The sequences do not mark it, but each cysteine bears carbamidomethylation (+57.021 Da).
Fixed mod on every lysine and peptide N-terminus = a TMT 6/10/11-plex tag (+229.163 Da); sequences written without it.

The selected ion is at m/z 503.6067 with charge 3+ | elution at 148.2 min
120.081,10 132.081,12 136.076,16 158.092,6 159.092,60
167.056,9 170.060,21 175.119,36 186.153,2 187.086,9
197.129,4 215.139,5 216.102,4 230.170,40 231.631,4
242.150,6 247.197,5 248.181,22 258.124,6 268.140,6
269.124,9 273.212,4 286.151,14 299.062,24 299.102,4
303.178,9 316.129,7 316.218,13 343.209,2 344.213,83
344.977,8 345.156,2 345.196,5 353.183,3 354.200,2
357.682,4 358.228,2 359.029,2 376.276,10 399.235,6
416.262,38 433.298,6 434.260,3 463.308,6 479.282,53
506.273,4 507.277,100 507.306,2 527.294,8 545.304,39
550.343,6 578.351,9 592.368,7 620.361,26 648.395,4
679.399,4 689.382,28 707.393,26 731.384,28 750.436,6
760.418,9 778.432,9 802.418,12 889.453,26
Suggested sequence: NYISAWELQR
Posterior probability: 99%
PTMs: only the fixed ones | Calculated mass: 1507.7986 Da | Share of listed intensity explained: 76% | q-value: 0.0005 | Species: Homo sapiens | Measured neutral mass: 1507.798 Da | Order not shown by the fragments: none
Identified fragments: 136.076 is Imm-Y, 158.092 is y1-NH3, 159.092 is Imm-W, 175.119 is y1, 230.170 is intact tag, 242.150 is internal LQ, 258.124 is internal AW, 286.151 is y2-NH3, 303.178 is y2, 316.129 is internal WE, 316.218 is a1, 344.213 is b1, 345.156 is internal SAW, 357.682 is y5-NH3++, 399.235 is y3-NH3, 416.262 is y3, 479.282 is a2, 507.277 is b2, 527.294 is y4-H2O, 545.304 is y4, 592.368 is a3, 620.361 is b3, 679.399 is a4, 689.382 is b4-H2O, 707.393 is b4, 731.384 is y5, 750.436 is a5, 760.418 is b5-H2O, 778.432 is b5, 802.418 is y6, 889.453 is y7

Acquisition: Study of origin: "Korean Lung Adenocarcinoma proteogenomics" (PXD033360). Sample origin: Homo sapiens. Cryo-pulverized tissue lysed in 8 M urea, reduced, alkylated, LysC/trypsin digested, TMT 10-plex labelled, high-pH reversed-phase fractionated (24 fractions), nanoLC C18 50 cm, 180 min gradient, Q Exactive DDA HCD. Recorded for this sample: material: lung tissue; clinical group: never-smoker lung adenocarcinoma without EGFR or ALK alteration; extract: tryptic peptides, high-pH reversed-phase fraction, global proteome; fraction: 2. Proteins were proteolysed with trypsin. The fragmentation method was HCD, and the measurements were made on Q Exactive.